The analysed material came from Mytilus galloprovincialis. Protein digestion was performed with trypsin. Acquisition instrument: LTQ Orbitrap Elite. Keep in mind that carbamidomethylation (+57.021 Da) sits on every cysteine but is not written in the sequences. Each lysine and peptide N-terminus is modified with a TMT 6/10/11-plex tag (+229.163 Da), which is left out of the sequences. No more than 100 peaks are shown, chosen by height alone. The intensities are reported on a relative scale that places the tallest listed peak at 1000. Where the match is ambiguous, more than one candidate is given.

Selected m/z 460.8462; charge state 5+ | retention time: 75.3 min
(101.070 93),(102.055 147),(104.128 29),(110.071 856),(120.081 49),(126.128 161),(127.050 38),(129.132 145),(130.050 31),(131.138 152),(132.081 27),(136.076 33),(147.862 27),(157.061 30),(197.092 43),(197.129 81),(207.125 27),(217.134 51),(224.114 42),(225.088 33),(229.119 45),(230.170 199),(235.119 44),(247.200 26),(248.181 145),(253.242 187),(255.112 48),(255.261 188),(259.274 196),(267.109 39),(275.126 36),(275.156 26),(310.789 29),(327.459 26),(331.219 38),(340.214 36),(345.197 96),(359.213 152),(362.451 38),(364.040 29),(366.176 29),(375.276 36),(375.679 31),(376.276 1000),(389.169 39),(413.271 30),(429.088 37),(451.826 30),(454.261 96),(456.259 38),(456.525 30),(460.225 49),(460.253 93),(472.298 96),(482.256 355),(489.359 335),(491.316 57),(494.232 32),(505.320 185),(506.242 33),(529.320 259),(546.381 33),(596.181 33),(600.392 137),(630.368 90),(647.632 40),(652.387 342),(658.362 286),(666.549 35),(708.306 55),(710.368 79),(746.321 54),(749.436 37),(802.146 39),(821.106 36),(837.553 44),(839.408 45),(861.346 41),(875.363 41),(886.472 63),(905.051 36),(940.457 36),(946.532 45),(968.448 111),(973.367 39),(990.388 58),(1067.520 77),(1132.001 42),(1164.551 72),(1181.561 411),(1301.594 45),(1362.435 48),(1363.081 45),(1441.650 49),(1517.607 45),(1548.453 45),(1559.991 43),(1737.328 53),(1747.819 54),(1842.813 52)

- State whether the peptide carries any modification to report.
  No, nothing to report.

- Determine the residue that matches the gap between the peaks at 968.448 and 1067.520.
  The step is 99.072; valine (V) has residue mass 99.068 and matches it.

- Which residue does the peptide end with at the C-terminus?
  It is lysine (K).

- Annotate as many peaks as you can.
  101.070 -> immonium Q, 102.055 -> immonium E, 110.071 -> immonium H, 126.128 -> tag reporter, 129.132 -> tag reporter, 131.138 -> tag reporter, 229.119 -> internal LD, 230.170 -> tag ion, 267.109 -> internal HE, 275.126 -> internal HH, 345.197 -> b1, 366.176 -> internal HLD, 376.276 -> y1, 389.169 -> internal NHH, 454.261 -> a2, 482.256 -> b2, 489.359 -> y2, 494.232 -> internal HEVQ, 600.392 -> y3-NH3, 710.368 -> b4, 839.408 -> b5, 940.457 -> a6, 968.448 -> b6, 1067.520 -> b7, 1181.561 -> b8, 1301.594 -> b9-NH3

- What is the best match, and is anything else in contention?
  {"DHLDEEVNHHEVQIK": 0.99}

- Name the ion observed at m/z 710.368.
  The annotation at m/z 710.368 is b4, which stands for the first 4 residues (DHLD), charge 1+.